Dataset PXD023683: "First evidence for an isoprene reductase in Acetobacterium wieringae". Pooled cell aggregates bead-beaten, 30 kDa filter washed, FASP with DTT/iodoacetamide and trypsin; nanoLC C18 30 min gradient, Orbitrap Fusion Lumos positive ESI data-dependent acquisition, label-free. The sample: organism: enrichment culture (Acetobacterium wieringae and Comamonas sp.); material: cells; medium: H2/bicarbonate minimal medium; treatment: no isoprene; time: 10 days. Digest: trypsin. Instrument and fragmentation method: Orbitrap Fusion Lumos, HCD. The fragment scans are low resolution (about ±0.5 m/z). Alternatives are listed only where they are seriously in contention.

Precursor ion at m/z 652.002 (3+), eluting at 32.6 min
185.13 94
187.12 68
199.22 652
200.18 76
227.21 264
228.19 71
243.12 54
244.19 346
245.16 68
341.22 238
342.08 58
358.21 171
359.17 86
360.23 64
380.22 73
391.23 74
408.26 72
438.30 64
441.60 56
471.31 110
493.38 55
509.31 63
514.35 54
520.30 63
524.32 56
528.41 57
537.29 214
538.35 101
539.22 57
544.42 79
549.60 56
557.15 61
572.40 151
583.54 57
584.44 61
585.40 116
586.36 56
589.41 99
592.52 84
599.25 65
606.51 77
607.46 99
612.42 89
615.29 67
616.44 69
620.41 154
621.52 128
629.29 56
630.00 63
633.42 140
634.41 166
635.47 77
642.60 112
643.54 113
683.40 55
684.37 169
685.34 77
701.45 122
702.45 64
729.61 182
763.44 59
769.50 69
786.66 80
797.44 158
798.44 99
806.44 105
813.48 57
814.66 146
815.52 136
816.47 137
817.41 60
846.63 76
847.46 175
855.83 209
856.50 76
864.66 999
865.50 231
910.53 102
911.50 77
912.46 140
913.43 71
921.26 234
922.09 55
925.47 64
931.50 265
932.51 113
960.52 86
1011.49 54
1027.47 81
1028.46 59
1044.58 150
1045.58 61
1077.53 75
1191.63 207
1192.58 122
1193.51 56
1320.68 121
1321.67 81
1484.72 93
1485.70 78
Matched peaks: [(244.19, "y2+"), (358.21, "y3+"), (471.31, "y4+"), (572.40, "y5+"), (701.45, "y6+"), (816.47, "y7+"), (931.50, "y8+"), (1044.58, "y9+"), (1191.63, "y10+"), (1320.68, "y11+"), (729.61, "y12++"), (786.66, "y13++"), (864.66, "y15++"), (921.26, "y16++"), (227.21, "b2+"), (634.41, "b6+"), (763.44, "b7+"), (910.53, "b8+"), (341.22, "y3-NH3+"), (684.37, "y6-NH3+"), (616.44, "b6-H2O+"), (199.22, "a2+"), (635.47, "b6+ M+1"), (685.34, "y6-NH3+ M+1"), (702.45, "y6+ M+1"), (817.41, "y7+ M+1"), (932.51, "y8+ M+1"), (1045.58, "y9+ M+1"), (1192.58, "y10+ M+1"), (1321.67, "y11+ M+1")]
Leading candidate: IIVGNHEFIDDETLNPK
Confidence: 99%
Mods: none
Formula: C87H136N22O29
Theoretical neutral mass: 1952.9844 Da
Explained intensity: 48%
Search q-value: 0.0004
Precursor neutral mass: 1952.984 Da